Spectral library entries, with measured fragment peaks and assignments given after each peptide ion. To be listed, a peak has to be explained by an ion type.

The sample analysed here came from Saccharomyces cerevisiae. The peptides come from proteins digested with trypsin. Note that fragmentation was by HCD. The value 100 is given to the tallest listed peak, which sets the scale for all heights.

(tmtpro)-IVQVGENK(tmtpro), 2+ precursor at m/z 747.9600
[228.134 5] int(VQ)
[305.214 37] tag ion
[390.304 42] a1
[418.299 100] b1
[451.320 30] y1
[489.372 6] a2
[517.367 54] b2
[548.336 4] y2-NH3
[565.363 33] y2
[617.431 10] a3
[645.425 76] b3
[694.406 13] y3
[716.499 10] a4
[734.400 3] y4-NH3
[738.953 6] parent-H2O++
[739.446 10] parent-NH3++
[744.494 44] b4
[751.426 80] y4
[801.515 11] b5
[833.467 3] y5-NH3
[850.495 51] y5
[902.561 6] a6
[930.557 25] b6
[960.542 7] y6-H2O
[961.526 20] y6-NH3
[978.553 38] y6
[1044.599 19] b7
[1060.593 4] y7-NH3
[1077.621 62] y7
Confidence: near certain

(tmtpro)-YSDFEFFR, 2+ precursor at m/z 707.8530
[120.081 40] imm(F)
[136.076 7] imm(Y)
[158.092 8] y1-NH3
[175.119 37] y1
[305.161 18] y2-NH3
[305.215 9] tag ion
[322.187 7] y2
[424.186 5] int(FEF)
[440.283 7] a1
[452.230 8] y3-NH3
[468.279 7] b1
[469.256 31] y3
[479.177 5] int(SDFE)
[555.310 4] b2
[598.299 4] y4
[670.338 29] b3
[728.341 3] y5-NH3
[745.367 100] y5
[817.407 16] b4
[843.367 4] y6-NH3
[860.394 6] y6
[918.453 9] a5
[946.447 39] b5
[947.426 12] y7
[1065.522 5] a6
[1093.515 13] b6
Confidence: near certain

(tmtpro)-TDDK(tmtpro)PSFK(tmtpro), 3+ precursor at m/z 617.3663
[305.214 31] tag ion
[451.320 100] y1
[521.289 27] b2
[534.814 20] b4++
[598.389 11] y2
[607.892 42] y5++
[636.317 57] b3
[665.406 17] y6++
[685.421 12] y3
[782.473 82] y4
Confidence: near certain